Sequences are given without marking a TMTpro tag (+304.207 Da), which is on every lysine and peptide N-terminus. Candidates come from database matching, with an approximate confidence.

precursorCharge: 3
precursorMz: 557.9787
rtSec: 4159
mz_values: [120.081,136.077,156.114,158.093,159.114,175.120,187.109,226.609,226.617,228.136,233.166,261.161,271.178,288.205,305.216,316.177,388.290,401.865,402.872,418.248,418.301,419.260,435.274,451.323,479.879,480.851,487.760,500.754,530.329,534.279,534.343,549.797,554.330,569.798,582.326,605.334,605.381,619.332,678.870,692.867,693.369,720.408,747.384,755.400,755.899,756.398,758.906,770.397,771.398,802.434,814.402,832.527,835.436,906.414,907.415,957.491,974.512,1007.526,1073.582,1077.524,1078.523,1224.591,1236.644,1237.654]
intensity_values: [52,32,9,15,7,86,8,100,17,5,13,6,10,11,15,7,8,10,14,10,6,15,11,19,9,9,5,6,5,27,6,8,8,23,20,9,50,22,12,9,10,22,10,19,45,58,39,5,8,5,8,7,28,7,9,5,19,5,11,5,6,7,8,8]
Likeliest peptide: NYVRDDAVFIR
Confidence: 99%
PTMs: only the fixed ones
Chemical formula: C69[13C]7H119N19[15N]2O21
Calculated monoisotopic mass: 1670.9065 Da
Precursor error: +4.6 ppm
Explained intensity: 52%
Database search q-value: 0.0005
Source protein: TNF receptor-associated factor 4 (Traf4, Q61382)
Location: 449-459
Neutral mass: 1670.914 Da
Peak labels: 175.120 -> y1; 288.205 -> y2; 435.274 -> y3; 534.343 -> y4; 605.381 -> y5; 720.408 -> y6; 835.436 -> y7; 419.260 -> b1; 582.326 -> b2; 534.279 -> b6^2+; 569.798 -> b7^2+; 1237.654 -> b8; 619.332 -> b8^2+; 692.867 -> b9^2+; 158.093 -> y1-NH3; 271.178 -> y2-NH3; 418.248 -> y3-NH3; 974.512 -> y8-NH3; 487.760 -> y8-NH3^2+; 1073.582 -> y9-NH3; 1236.644 -> y10-NH3; 554.330 -> a2; 233.166 -> int FI-CO; 261.161 -> int FI; 120.081 -> imm. F; 136.077 -> imm. Y; 305.216 -> cleaved tag; 693.369 -> b9^2+ iso1

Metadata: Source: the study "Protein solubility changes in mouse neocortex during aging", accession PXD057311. The sample was prepared from Mus musculus. Sample details: run type: fraction series; material: neocortex; fraction: basic pH fraction 64. Proteolytic enzyme: trypsin. Instrument: Orbitrap Exploris 480 (fragmentation by HCD).